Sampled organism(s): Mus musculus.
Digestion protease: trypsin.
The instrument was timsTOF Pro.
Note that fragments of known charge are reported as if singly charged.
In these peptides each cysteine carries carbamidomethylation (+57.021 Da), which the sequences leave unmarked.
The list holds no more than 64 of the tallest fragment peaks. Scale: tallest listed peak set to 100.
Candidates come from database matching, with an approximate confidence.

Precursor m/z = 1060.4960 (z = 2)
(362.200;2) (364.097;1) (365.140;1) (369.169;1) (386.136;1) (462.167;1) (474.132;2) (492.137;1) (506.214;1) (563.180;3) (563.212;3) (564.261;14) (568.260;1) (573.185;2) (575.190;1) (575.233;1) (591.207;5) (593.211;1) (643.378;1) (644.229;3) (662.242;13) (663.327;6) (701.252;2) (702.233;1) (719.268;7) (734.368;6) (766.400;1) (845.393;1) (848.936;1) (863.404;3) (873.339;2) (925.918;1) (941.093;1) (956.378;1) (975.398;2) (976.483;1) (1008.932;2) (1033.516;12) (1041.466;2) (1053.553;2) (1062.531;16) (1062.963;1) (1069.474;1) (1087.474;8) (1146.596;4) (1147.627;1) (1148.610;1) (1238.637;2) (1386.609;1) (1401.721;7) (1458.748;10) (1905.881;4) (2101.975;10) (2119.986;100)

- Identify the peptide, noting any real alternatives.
  VDCSEAGPGTLGLEAVSDSGAK (prob. 0.99)

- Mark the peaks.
  362.200 y_4, 462.167 b_4, 492.137 DCSE internal, 563.212 a_5, 564.261 y_6, 591.207 b_5, 644.229 b_6-H2O, 662.242 b_6, 663.327 y_7, 701.252 b_7-H2O, 719.268 b_7, 734.368 y_8, 845.393 y_9-H2O, 863.404 y_9, 873.339 b_9, 956.378 b_10-H2O, 976.483 y_10, 1033.516 y_11, 1069.474 b_11-H2O, 1087.474 b_11, 1146.596 y_12, 1386.609 b_14, 1401.721 y_15, 1458.748 y_16, 1905.881 y_20, 2119.986 prec

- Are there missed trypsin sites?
  It has none.

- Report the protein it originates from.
  Filamin-B (Flnb, Q80X90), residues 1156 to 1177.

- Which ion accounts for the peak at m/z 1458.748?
  The ion observed at m/z 1458.748 is y_16. It represents the last 16 residues (GPGTLGLEAVSDSGAK), charge 1+.